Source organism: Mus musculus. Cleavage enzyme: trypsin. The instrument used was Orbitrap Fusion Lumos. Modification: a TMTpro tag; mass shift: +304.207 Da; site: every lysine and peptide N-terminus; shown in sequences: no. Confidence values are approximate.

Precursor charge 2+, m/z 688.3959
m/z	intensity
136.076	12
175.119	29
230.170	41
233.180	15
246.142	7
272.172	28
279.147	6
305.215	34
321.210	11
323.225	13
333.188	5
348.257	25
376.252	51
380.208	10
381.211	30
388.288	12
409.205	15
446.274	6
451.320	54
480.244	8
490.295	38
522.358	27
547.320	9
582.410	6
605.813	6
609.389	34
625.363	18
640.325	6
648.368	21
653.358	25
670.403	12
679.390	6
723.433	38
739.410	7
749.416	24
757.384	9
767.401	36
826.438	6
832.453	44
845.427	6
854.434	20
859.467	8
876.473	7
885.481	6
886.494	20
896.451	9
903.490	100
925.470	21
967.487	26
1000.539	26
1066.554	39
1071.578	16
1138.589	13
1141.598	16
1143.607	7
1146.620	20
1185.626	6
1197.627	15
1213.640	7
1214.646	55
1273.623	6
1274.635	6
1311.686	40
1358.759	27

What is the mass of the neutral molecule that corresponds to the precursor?
1374.777 Da, from (m/z − 1.00728) × 2.

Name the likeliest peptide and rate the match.
ANYNSAK
Conf.: 0.99

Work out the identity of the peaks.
[(136.076, "Imm-Y"), (305.215, "cleaved tag"), (348.257, "a1"), (376.252, "b1"), (451.320, "y1"), (490.295, "b2"), (522.358, "y2"), (609.389, "y3"), (625.363, "a3"), (653.358, "b3"), (679.390, "prec-H2O 2+"), (723.433, "y4"), (739.410, "a4"), (767.401, "b4"), (826.438, "a5"), (854.434, "b5"), (886.494, "y5"), (925.470, "b6"), (1000.539, "y6")]

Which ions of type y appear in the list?
y1, y2, y3, y4, y5 and y6.

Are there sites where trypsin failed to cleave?
The peptide contains none.

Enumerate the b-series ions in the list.
b1, b2, b3, b4, b5 and b6.

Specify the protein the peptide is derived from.
Laminin subunit alpha-1 (Lama1, P19137), residues 680 to 686.